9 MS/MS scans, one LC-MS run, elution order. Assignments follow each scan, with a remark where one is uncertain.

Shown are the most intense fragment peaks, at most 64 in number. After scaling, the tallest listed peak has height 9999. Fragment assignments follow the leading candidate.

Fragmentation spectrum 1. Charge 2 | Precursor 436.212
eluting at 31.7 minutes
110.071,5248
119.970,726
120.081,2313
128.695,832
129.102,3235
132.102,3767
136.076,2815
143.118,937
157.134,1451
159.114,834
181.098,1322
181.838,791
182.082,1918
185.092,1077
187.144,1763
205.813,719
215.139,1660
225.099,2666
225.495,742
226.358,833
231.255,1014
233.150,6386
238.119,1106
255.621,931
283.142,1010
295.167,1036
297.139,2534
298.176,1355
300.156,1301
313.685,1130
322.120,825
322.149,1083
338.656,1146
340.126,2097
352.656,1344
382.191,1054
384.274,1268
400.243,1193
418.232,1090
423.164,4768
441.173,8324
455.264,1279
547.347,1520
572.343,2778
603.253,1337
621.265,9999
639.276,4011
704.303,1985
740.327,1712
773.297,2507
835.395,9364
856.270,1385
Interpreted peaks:
132.102 → y(1)
233.150 → y(2)
225.099 → b(2)
340.126 → b(3)
441.173 → b(4)
639.276 → b(6)
740.327 → b(7)
215.139 → y(2)-H2O
423.164 → b(4)-H2O
621.265 → b(6)-H2O
300.156 → int. TPT
110.071 → immonium H
First choice: HSDTPTTL 0.90
PTMs: none
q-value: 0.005
Observed mass: 870.409 Da

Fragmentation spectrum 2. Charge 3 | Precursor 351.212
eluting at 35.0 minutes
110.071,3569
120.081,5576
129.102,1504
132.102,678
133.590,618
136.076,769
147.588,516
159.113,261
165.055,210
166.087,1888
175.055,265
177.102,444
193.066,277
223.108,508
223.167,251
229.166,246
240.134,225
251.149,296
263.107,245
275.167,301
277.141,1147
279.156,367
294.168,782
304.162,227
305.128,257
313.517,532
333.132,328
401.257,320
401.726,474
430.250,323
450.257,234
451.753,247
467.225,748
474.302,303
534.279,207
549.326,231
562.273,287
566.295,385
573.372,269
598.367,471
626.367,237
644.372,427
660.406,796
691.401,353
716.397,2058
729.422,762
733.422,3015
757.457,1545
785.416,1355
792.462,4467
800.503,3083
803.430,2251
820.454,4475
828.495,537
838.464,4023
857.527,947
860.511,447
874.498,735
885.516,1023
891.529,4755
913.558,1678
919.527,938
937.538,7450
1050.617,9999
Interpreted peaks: nothing assigned
First choice: no reliable match
Observed mass: 1050.614 Da

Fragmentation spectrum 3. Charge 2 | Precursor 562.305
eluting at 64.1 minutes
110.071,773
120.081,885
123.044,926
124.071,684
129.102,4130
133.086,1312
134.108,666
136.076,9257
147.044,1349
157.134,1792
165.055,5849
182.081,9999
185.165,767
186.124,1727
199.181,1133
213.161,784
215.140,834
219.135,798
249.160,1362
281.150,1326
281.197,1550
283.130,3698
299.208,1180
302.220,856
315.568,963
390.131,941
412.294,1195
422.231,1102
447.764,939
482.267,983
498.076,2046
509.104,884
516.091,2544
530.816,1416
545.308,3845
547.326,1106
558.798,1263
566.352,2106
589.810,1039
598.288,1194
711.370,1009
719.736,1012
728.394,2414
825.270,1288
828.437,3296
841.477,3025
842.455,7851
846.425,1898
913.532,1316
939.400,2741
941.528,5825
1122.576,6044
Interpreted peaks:
182.081 → y(1)
283.130 → y(2)
186.124 → b(2)
299.208 → b(3)
412.294 → b(4)
728.394 → b(7)
841.477 → b(8)
281.197 → b(3)-H2O
711.370 → b(7)-NH3
136.076 → immonium Y
First choice: GKIISDNLTY 0.95
PTMs: none
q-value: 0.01
Observed mass: 1122.595 Da

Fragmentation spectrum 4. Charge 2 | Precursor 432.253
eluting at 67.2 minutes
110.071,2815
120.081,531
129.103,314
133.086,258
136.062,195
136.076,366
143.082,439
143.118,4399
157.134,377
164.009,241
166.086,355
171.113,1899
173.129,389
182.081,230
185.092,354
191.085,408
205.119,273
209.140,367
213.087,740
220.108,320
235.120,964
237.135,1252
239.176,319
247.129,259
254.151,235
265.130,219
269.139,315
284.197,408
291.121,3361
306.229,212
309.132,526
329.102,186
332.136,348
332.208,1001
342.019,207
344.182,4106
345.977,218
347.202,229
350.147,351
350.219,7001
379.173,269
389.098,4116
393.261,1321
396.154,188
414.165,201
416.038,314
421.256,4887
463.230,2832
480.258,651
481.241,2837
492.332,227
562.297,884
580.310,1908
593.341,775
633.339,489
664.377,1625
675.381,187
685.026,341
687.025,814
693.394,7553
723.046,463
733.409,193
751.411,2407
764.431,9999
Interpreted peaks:
247.129 → y(2)
344.182 → y(3)
481.241 → y(4)
580.310 → y(5)
693.394 → y(6)
347.202 → y(6)^2
764.431 → y(7)
171.113 → b(2)
284.197 → b(3)
463.230 → y(4)-H2O
562.297 → y(5)-H2O
675.381 → y(6)-H2O
143.118 → a(2)
185.092 → int. PD-CO
209.140 → int. VH-CO
213.087 → int. PD
235.120 → int. HP
237.135 → int. VH
350.147 → int. HPD
350.219 → int. LVH
421.256 → int. ALVH
110.071 → immonium H
First choice: VALVHPDL 0.90
PTMs: none
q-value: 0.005
Observed mass: 862.491 Da

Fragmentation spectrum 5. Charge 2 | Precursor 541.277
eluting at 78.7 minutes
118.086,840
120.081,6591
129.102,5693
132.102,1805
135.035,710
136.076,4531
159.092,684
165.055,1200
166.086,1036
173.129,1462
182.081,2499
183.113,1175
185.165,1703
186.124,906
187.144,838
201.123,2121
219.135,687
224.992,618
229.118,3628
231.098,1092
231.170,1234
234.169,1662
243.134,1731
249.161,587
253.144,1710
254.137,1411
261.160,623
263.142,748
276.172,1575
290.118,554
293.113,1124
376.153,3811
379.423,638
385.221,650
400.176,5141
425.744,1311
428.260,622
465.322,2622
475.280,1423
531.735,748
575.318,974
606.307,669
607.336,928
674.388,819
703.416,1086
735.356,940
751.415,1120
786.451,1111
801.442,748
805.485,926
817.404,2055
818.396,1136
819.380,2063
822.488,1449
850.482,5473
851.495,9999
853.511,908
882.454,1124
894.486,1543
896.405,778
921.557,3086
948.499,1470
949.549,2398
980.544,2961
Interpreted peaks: nothing assigned
First choice: none found
Observed mass: 1080.539 Da

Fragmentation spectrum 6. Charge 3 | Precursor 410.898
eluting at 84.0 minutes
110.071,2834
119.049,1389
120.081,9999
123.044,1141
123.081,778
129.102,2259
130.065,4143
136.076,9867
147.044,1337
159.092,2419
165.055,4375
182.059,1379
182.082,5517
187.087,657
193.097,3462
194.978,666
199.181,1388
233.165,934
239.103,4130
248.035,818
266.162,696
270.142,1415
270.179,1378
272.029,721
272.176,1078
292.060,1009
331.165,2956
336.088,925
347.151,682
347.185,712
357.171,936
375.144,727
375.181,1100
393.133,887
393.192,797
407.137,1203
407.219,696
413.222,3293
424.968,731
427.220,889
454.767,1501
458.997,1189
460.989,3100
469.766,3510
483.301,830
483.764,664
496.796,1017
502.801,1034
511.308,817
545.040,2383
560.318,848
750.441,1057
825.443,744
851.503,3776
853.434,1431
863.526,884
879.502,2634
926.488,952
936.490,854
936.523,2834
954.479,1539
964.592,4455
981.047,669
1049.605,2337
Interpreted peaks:
182.082 → y(1)
239.103 → y(2)
266.162 → b(2)
879.502 → b(6)
496.796 → b(7)^2
1049.605 → b(8)
851.503 → a(6)
110.071 → immonium H
136.076 → immonium Y
159.092 → immonium W
First choice: HKLKWWIGY 0.80
Observed mass: 1229.672 Da

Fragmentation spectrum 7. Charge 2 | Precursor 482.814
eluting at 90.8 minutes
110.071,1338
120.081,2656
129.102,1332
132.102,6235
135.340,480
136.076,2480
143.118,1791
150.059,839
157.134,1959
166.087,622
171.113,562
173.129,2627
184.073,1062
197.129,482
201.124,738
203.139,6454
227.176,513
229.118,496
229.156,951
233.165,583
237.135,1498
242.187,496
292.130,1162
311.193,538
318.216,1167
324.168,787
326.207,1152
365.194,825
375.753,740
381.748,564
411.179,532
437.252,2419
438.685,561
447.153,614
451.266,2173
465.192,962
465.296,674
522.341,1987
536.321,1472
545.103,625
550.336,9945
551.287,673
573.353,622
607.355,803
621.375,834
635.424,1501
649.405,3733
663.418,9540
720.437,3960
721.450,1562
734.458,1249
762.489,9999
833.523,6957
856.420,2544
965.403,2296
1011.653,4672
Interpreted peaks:
132.102 → y(1)
203.139 → y(2)
227.176 → b(2)
451.266 → b(4)
550.336 → b(5)
663.418 → b(6)
762.489 → b(7)
381.748 → b(7)^2
833.523 → b(8)
720.437 → y(7)-H2O
522.341 → a(5)
635.424 → a(6)
143.118 → int. VA-CO
171.113 → int. VA
173.129 → int. LS-CO
201.124 → int. LS
237.135 → int. HV
324.168 → int. SHV
437.252 → int. LSHV
110.071 → immonium H
First choice: LLSHVIVAL 0.98
PTMs: none
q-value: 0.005
Observed mass: 963.613 Da

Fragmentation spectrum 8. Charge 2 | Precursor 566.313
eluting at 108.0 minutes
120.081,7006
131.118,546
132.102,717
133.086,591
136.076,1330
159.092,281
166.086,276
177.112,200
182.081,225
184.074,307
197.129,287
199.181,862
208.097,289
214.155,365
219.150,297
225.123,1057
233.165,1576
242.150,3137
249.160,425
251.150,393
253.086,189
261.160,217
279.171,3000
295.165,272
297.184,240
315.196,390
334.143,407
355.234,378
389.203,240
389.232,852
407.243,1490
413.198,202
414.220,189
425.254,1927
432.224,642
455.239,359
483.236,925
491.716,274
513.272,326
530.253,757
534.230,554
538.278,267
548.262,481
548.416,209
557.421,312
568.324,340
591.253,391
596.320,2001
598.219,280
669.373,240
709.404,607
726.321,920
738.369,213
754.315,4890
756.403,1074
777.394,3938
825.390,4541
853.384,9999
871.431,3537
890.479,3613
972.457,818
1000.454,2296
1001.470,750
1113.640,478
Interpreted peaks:
182.081 → y(1)
295.165 → y(2)
432.224 → y(3)
777.394 → y(6)
389.203 → y(6)^2
890.479 → y(7)
242.150 → b(2)
355.234 → b(3)
225.123 → b(2)-NH3
214.155 → a(2)
483.236 → int. PTFH
596.320 → int. PTFHI
120.081 → immonium F
136.076 → immonium Y
First choice: IQLPTFHIY 0.85
PTMs: none
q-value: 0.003
Observed mass: 1130.611 Da
Likely interfering peptide: DRFDGYVFL/2 at m/z 566.28, with y(1) 132.102, y(2) 279.171, b(4) 534.230, b(5) 591.253, b(6) 754.315, b(7) 853.384, b(8) 1000.454

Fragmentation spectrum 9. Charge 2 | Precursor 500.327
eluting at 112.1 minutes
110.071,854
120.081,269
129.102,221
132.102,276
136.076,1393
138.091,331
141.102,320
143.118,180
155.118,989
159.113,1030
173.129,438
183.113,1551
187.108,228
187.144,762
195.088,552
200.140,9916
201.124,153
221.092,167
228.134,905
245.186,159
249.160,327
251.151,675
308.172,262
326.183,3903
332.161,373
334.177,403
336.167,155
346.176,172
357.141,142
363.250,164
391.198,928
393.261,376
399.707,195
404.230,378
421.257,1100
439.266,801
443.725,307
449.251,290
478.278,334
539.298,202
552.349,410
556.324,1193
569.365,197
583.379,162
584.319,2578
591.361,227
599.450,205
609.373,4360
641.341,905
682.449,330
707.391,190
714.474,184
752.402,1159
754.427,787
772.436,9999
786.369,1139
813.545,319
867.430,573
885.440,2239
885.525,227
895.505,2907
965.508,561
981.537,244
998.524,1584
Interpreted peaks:
132.102 → y(1)
245.186 → y(2)
599.450 → y(5)
714.474 → y(6)
813.545 → y(7)
187.108 → b(2)
159.113 → a(2)
First choice: SVVDIKLLL 0.45
Observed mass: 998.639 Da

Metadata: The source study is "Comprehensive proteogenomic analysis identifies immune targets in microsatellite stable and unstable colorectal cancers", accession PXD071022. The sample derives from Homo sapiens. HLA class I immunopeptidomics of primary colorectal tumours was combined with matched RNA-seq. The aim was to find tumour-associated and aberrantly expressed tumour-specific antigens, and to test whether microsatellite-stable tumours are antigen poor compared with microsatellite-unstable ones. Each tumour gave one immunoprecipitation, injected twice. Conditions of this sample: material: primary tumor tissue (colon); clinical group: colorectal adenocarcinoma; extract: HLA class I peptides (W6/32 immunoprecipitation). Keep in mind that nobody digested this sample with a protease before measuring it. The instrument was Orbitrap Ascend.